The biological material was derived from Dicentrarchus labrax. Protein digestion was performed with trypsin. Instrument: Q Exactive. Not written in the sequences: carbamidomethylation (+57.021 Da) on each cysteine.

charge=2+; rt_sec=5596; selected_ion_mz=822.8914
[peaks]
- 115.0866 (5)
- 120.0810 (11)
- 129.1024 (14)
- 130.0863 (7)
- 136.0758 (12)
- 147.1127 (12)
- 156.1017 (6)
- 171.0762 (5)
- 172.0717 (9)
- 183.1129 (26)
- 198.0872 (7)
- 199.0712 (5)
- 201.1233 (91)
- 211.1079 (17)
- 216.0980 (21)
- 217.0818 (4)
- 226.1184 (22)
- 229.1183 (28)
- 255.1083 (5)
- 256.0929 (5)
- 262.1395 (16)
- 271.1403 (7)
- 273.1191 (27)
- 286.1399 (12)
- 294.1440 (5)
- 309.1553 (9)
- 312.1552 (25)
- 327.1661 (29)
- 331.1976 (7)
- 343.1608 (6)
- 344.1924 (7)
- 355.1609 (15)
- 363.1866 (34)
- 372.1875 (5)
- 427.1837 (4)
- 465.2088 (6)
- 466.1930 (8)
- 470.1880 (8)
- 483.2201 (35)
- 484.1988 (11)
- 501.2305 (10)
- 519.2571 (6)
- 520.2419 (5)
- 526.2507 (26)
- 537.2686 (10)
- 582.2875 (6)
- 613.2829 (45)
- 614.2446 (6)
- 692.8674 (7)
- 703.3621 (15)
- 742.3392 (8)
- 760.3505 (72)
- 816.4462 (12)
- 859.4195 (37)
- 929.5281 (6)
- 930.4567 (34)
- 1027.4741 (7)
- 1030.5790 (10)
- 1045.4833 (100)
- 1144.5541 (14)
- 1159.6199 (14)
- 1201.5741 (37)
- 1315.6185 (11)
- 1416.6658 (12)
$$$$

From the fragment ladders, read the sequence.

A neutral mass of 1643.768 Da follows from the precursor at m/z 822.8914 with charge 2+.

The y ladder begins at 19.018 (water plus a proton) and is read from the C-terminus:
y1 147.1127: +128.0949 = K
y2 262.1395: +115.0268 = D
y3 363.1866: +101.0471 = T
y4 526.2507: +163.0641 = Y
y5 613.2829: +87.0322 = S
y6 760.3505: +147.0676 = F
y7 859.4195: +99.0690 = V
y8 930.4567: +71.0372 = A
y9 1045.4833: +115.0266 = D
y10 1144.5541: +99.0708 = V
y11 1201.5741: +57.0200 = G
y12 1315.6185: +114.0444 = N
y13 1416.6658: +101.0473 = T
Subtracting the last y ion from MH+: 228.11 = perhaps D + L/I, or E + V, or M + P (order unknown)

The b series goes from the N-terminus, and its starting value is a proton (1.007):
b2 229.1183: +228.1110 = perhaps D + L/I, or E + V, or M + P (order unknown)
b(n) 501.2305: +272.1122 = unidentified residues

These singly charged ions give only part of the sequence: [gap 228.1110]TNGVDAVFSYTDK.

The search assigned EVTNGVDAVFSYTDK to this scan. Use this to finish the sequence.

228.1110 Da is EV, whose residues add up to 228.111.
Whole peptide: calculated 1643.768 Da, measured 1643.768.

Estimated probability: 0.99
Explained peaks:
- immonium F, 120.0810
- y1-H2O, 129.1024
- y1-NH3, 130.0863
- immonium Y, 136.0758
- y1, 147.1127
- NG internal, 172.0717
- TN-H2O internal, 198.0872
- TD-H2O internal, 199.0712
- a2, 201.1233
- b2-H2O, 211.1079
- TN internal, 216.0980
- TD internal, 217.0818
- b2, 229.1183
- TNG-H2O internal, 255.1083
- y2, 262.1395
- NGV internal, 271.1403
- TNG internal, 273.1191
- VDA internal, 286.1399
- b3-H2O, 312.1552
- GVDA internal, 343.1608
- y3, 363.1866
- VTNG internal, 372.1875
- b4-NH3, 427.1837
- b5-H2O, 483.2201
- b5-NH3, 484.1988
- b5, 501.2305
- y4, 526.2507
- b6-H2O, 582.2875
- y5, 613.2829
- y6-H2O, 742.3392
- y6, 760.3505
- y7, 859.4195
- y8, 930.4567
- y9-H2O, 1027.4741
- y9, 1045.4833
- y10, 1144.5541
- y11, 1201.5741
- y12, 1315.6185
- y13, 1416.6658